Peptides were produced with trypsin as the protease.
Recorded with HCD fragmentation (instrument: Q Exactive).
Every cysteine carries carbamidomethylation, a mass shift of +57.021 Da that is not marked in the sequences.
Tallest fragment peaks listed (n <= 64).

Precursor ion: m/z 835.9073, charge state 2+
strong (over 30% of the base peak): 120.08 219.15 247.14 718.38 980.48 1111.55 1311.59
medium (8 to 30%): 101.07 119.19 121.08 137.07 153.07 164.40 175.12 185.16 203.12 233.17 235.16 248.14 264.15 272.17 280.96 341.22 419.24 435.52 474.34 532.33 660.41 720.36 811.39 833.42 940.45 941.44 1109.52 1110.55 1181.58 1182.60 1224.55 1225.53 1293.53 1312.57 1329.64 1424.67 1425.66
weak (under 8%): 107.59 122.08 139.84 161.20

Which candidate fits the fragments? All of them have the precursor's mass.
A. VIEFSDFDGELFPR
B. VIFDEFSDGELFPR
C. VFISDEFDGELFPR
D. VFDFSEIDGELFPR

C fits best.

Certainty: 99%
Annotation:
b2: 247.14
a2: 219.15
imm(F): 120.08
y11: 1311.59
y6: 718.38
y8: 980.48
y2: 272.17
y10: 1224.55
y7: 833.42
y12: 1424.67
y3: 419.24
y9: 1109.52
y1: 175.12
y4: 532.33
Likely co-fragmented peptide: VLQFAGIEDVFTSSR (2+, m/z 834.93): b3 341.22, y7 811.39, y10 1110.55, y11 1181.58